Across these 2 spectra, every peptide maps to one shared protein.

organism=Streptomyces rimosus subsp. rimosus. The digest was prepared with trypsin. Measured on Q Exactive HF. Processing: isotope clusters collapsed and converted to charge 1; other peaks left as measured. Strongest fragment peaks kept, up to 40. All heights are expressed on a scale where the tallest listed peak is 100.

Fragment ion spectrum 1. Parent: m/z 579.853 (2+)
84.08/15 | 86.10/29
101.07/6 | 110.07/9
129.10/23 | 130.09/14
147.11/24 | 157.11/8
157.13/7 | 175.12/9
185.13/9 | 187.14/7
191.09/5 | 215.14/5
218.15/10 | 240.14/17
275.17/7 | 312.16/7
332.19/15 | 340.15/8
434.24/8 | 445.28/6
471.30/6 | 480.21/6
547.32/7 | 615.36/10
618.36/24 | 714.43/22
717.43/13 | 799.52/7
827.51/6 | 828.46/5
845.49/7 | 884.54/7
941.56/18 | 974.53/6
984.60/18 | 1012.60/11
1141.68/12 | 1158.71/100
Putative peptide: RPYVVVLGGAK
Match probability: 0.99
Assignments: {"147.11": "y1", "218.15": "y2", "275.17": "y3", "332.19": "y4", "445.28": "y5", "615.36": "b5", "714.43": "b6", "827.51": "b7", "884.54": "b8", "941.56": "b9", "1012.60": "b10", "129.10": "y1-H2O", "130.09": "y1-NH3", "799.52": "a7", "984.60": "a10", "1158.71": "precursor", "84.08": "imm(K-NH3)", "86.10": "imm(L/I)"}

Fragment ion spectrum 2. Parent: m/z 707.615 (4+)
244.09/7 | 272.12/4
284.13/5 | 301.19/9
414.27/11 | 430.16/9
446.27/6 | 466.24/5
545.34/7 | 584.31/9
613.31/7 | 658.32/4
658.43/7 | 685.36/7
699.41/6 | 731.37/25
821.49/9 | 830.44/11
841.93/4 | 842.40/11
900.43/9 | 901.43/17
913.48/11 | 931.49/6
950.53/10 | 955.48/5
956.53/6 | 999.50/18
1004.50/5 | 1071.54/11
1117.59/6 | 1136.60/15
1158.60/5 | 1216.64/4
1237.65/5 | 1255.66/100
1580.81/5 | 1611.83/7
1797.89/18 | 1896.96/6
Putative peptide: TKAPADFVTVDADQIPSDKEGLDIGPK
Match probability: 0.99
Assignments: {"414.27": "y4", "699.41": "y7", "1158.60": "y11", "1255.66": "y12", "1611.83": "y15", "841.93": "y16^2", "1797.89": "y17", "1896.96": "y18", "301.19": "b3", "584.31": "b6", "731.37": "b7", "830.44": "b8", "931.49": "b9", "466.24": "b9^2", "1237.65": "y12-H2O", "913.48": "b9-H2O", "244.09": "DQ internal", "284.13": "PAD internal", "430.16": "DADQ internal"}

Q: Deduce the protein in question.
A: Phosphoglycerate kinase (pgk, A0ABY3ZB14).

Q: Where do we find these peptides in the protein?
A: RPYVVVLGGAK (192-202), TKAPADFVTVDADQIPSDKEGLDIGPK (282-308).

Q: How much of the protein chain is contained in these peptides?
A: 9% of the protein: 38 of 403 residues.